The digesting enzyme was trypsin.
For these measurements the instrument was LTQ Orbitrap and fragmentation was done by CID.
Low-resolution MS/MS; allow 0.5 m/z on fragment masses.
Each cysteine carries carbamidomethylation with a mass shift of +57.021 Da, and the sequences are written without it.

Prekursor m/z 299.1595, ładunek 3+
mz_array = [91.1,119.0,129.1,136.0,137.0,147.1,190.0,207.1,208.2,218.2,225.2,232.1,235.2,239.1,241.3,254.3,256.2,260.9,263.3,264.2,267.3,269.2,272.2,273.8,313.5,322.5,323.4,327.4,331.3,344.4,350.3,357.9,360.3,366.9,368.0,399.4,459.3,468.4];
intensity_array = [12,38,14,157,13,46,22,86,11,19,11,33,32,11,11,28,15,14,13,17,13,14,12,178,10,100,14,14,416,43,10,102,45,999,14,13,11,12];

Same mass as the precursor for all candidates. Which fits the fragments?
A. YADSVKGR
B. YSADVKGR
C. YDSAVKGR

The answer is A. For the b and y ions, the match counts are 8 for A, 6 for B and 4 for C.

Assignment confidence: 99%
Annotation: 232.1 y2, 360.3 y3, 273.8 y5^2+, 331.3 y6^2+, 366.9 y7^2+, 235.2 b2, 322.5 y6-H2O^2+, 357.9 y7-H2O^2+, 207.1 a2, 136.0 immonium Y